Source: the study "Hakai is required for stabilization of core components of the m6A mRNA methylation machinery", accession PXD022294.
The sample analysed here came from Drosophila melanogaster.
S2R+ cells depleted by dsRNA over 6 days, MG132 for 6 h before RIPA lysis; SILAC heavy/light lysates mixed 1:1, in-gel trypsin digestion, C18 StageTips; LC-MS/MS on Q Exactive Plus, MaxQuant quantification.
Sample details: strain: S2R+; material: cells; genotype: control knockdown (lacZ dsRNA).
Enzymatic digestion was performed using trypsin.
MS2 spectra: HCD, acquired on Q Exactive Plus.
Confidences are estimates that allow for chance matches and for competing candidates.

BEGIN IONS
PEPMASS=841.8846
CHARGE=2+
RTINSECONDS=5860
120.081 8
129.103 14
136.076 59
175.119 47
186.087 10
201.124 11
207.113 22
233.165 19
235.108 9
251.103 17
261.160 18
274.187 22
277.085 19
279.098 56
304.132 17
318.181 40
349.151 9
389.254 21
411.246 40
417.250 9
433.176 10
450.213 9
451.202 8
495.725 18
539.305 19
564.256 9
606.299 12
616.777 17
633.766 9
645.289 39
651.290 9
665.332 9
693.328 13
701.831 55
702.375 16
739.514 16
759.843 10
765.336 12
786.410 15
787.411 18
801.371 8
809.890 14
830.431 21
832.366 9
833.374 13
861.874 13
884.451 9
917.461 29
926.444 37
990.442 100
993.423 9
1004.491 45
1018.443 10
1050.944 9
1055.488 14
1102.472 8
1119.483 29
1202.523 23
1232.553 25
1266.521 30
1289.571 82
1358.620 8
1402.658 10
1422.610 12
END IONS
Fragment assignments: y1 175.12 | y3 450.21 | y4 564.26 | y5 651.29 | y6 765.34 | y8 990.44 | y8++ 495.73 | y9 1119.48 | y10 1266.52 | y10++ 633.77 | y12 1422.61 | b2 261.16 | b3 318.18 | b4 417.25 | b6 693.33 | y8-CH4SO 926.44 | y9-CH4SO 1055.49 | y10-CH4SO 1202.52 | y12-CH4SO 1358.62 | a2 233.17 | a4 389.25 | a6 665.33 | precursor-CH4SO++ 809.89 | precursor-NH3++ 833.37 | GVM[Oxidation] internal 304.13 | GVM[Oxidation]E internal 433.18 | FGVM[Oxidation] internal 451.20 | immonium F 120.08
Ranked matches:
  LFGVM[Oxidation]EPQNSNQM[Oxidation]R - 99%
Mods: oxidation on M5 and oxidation on M13; Calculated mass: 1681.7552 Da; Share of listed intensity explained: 42%; Backbone bonds with an ion: 10 of 13; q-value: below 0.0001; Precursor neutral mass: 1681.755 Da; Order taken from the database: L1-F2, P7-Q8, Q12-M13